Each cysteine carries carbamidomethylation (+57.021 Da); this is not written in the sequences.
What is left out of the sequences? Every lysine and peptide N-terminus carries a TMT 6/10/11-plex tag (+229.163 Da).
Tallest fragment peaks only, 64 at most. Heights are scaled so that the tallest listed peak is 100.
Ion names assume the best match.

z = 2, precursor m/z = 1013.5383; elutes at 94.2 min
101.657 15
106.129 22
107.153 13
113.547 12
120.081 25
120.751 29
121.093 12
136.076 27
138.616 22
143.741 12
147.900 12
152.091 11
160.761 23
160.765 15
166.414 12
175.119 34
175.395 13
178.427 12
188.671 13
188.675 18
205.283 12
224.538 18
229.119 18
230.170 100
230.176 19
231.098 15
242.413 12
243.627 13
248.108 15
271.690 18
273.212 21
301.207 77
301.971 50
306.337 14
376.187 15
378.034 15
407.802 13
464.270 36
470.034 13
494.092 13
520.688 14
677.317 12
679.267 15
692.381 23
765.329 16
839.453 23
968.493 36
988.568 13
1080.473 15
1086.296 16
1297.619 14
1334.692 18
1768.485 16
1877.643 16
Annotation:
175.119,y1 +R
1334.692,y12
301.207,b1 +A
464.270,b2 +Y
692.381,b4 +ID
839.453,b5 +F
968.493,b6 +E
273.212,a1
376.187,internal-IDF
120.081,Imm-F
136.076,Imm-Y
230.170,tag ion
Peptide: AYIDFEVALGETELAR
Reliability: 90%
Competing matches: none close
Calculated monoisotopic mass: 2025.0622 Da | Share of listed intensity explained: 39% | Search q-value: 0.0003 | Protein match: Protein crooked neck (crn, P17886) | Residues: 515-530 | Species: Drosophila melanogaster | Measured neutral mass: 2025.062 Da | Order not fixed by the main ion series: I3-D4, V7-A15

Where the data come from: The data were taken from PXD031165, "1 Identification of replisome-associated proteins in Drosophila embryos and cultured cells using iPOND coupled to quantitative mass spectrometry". The sample under study is from Drosophila melanogaster. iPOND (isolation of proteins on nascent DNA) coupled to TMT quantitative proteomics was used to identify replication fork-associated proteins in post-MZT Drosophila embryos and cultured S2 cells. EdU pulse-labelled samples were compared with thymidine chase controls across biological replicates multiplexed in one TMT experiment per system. Sample conditions: material: whole embryos; time: 3-5 h after egg laying (post-MZT); extract: iPOND streptavidin pull-down of EdU-labelled nascent chromatin; multiplexed conditions: EdU pulse and thymidine chase replicates. Cleaved with trypsin. The data were collected using HCD fragmentation.